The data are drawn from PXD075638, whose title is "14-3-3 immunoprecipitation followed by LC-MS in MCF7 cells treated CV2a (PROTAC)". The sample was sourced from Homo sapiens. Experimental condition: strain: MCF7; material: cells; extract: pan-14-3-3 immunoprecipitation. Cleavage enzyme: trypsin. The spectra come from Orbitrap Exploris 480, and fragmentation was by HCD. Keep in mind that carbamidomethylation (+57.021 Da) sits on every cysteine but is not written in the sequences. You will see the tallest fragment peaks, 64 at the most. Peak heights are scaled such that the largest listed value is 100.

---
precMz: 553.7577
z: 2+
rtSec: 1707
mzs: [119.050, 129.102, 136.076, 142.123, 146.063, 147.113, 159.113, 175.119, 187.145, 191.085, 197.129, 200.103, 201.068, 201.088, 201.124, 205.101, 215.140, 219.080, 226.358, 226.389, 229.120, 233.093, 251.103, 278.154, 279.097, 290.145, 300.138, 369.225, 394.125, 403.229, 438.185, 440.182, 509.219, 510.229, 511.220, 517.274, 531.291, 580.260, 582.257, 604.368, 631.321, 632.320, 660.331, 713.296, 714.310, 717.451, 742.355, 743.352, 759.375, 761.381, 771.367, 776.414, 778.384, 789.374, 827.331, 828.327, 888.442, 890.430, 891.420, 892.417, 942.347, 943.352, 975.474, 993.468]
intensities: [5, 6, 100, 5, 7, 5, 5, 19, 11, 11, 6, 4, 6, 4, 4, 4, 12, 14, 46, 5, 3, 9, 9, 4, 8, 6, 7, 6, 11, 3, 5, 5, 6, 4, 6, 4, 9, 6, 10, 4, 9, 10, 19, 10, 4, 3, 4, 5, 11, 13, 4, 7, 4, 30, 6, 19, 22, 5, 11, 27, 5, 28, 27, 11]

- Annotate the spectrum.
  175.119: y1 | 290.145: y2 | 403.229: y3 | 531.291: y4 | 660.331: y5 | 789.374: y6 | 888.442: y7 | 975.474: y8 | 219.080: b2 | 771.367: y6-H2O | 201.068: b2-H2O | 300.138: b3-H2O | 191.085: a2

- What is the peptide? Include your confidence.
  MSVEEQIDR
Match confidence: strong
Probably co-isolated: YDDMAACMK, 2+, precursor 552.71. Ions: 147.113: y1 | 278.154: y2 | 279.097: b2 | 394.125: b3 | 438.185: y3 | 509.219: y4 | 580.260: y5